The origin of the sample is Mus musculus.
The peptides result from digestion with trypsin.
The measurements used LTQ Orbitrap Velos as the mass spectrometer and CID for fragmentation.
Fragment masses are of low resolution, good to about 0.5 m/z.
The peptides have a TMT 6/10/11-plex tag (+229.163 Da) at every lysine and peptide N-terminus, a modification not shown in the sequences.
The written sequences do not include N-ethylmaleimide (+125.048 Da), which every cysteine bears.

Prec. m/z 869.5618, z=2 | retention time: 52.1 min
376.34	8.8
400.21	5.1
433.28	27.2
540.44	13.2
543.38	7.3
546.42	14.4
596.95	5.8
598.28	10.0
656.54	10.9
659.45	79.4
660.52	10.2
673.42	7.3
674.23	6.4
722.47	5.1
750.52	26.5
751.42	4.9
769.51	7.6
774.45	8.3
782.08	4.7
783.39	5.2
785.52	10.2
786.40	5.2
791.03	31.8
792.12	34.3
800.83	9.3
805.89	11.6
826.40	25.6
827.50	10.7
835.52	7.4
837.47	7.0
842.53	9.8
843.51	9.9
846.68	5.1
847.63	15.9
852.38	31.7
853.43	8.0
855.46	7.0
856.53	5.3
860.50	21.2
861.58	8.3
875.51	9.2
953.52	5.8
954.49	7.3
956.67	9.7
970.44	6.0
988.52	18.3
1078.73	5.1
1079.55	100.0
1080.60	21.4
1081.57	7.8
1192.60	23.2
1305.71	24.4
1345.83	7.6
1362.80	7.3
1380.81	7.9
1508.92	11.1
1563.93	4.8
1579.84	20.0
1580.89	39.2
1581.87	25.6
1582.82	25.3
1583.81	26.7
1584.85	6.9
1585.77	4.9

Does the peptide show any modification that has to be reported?
None.

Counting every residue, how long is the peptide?
9 amino acid residues.

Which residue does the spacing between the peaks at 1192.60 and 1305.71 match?
With a residue mass of 113.08, leucine or isoleucine (L/I) matches the gap of 113.11.

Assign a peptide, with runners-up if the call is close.
* YKITDIIGK, 99%

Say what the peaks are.
376.34 y(1) +K; 433.28 y(2) +G; 546.42 y(3) +I; 659.45 y(4) +I; 774.45 y(5) +D; 875.51 y(6) +T; 988.52 y(7) +I; 750.52 b(2) +YK; 1079.55 b(5) +ITD; 540.44 b(5)^2; 1192.60 b(6) +I; 596.95 b(6)^2; 1305.71 b(7) +I; 1362.80 b(8) +G; 970.44 y(7)-H2O; 846.68 b(3)-NH3; 722.47 a(2); 835.52 a(3); 860.50 parent-H2O^2; 660.52 y(4) M+1; 751.42 b(2) M+1; 1080.60 b(5) M+1